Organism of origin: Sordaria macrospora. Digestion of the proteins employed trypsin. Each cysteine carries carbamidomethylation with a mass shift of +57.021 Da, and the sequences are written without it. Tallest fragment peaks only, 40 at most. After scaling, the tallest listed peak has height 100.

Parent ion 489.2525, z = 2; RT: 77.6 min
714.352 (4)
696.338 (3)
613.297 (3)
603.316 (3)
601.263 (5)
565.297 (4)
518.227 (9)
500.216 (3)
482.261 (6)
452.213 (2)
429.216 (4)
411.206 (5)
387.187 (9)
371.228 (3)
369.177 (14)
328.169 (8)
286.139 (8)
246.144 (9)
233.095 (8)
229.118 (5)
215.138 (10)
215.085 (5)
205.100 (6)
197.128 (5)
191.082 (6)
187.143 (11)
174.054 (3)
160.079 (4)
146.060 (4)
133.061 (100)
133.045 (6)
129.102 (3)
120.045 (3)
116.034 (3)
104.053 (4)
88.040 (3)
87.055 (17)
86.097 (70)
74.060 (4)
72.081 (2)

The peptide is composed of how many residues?
Length: 9 residues.

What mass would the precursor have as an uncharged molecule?
It is 976.490 Da, since (m/z − 1.00728) × 2 gives that value.

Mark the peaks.
* 133.061 = y1 +N
* 246.144 = y2 +I
* 233.095 = b2 +MT
* 518.227 = b5 +IGD
* 116.034 = y1-NH3
* 229.118 = y2-NH3
* 215.085 = b2-H2O
* 328.169 = b3-H2O
* 500.216 = b5-H2O
* 613.297 = b6-H2O
* 714.352 = b7-H2O
* 205.100 = a2
* 187.143 = int. TI-CO
* 197.128 = int. TI-H2O
* 215.138 = int. TI
* 286.139 = int. IGD
* 387.187 = int. TIGD
* 74.060 = imm T
* 86.097 = imm L/I
* 87.055 = imm N
* 88.040 = imm D
* 104.053 = imm M

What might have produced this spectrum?
MTIGDITIN, probability 99%

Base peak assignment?
Peak m/z 133.061 -> y1: the last residue (N), charge 1+.

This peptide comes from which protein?
Peptidase A1 domain-containing protein (SMACR_03712, A0A8S8ZYK3), residues 160 to 168.